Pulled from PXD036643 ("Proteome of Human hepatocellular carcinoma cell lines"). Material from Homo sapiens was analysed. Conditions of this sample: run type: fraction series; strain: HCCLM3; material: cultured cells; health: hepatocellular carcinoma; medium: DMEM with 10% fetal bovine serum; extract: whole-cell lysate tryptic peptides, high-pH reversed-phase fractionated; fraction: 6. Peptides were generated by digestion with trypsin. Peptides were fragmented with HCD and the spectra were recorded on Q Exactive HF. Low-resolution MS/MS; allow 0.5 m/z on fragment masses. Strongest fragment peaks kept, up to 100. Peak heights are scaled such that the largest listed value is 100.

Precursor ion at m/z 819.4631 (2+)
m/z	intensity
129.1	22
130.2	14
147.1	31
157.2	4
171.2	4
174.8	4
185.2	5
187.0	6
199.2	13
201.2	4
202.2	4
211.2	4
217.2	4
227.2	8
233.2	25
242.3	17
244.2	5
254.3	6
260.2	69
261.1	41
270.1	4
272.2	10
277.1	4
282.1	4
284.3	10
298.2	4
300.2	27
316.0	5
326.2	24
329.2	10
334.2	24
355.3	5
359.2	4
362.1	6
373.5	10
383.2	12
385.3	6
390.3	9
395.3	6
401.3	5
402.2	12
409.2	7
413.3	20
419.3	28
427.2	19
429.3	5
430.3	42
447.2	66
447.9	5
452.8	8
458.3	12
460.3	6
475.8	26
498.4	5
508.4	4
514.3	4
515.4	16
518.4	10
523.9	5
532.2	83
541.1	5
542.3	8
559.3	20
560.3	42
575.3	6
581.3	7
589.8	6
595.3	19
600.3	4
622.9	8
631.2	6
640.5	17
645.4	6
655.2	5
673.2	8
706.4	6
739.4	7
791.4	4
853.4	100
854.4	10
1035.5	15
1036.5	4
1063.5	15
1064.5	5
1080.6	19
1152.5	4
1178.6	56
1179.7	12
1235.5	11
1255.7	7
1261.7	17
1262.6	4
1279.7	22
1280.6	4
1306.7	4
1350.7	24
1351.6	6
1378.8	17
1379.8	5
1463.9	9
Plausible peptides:
1. IIRPDSGNPLDTVLK (prob. 0.99)
PTMs: none
Theoretical neutral mass: 1636.9148 Da
Mass error: -1.9 ppm
Bond coverage: 11 of 14
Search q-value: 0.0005
From protein: Nicotinamide phosphoribosyltransferase (NAMPT, P43490)
Organism: Homo sapiens
Observed mass: 1636.912 Da
Termini: one end was not made by the enzyme
Residues the ladder does not order: P4-D5, S6-G7
Peak assignments: y1 (147.1), y2 (260.2), y3 (359.2), y4 (460.3), y5 (575.3), y12 (1255.7), y13 2+ (706.4), b2 (227.2), b3 (383.2), b5 (595.3), b7 (739.4), b8 (853.4), b8 2+ (427.2), b9 2+ (475.8), b10 (1063.5), b10 2+ (532.2), b11 (1178.6), b12 (1279.7), b12 2+ (640.5), b13 (1378.8), y1-H2O (129.1), b12-H2O (1261.7), a2 (199.2), a3 (355.3), a10 (1035.5), a13 (1350.7), a14 (1463.9), b8 isotope (854.4), b10 isotope (1064.5), b11 isotope (1179.7), b12 isotope (1280.6), b13 isotope (1379.8)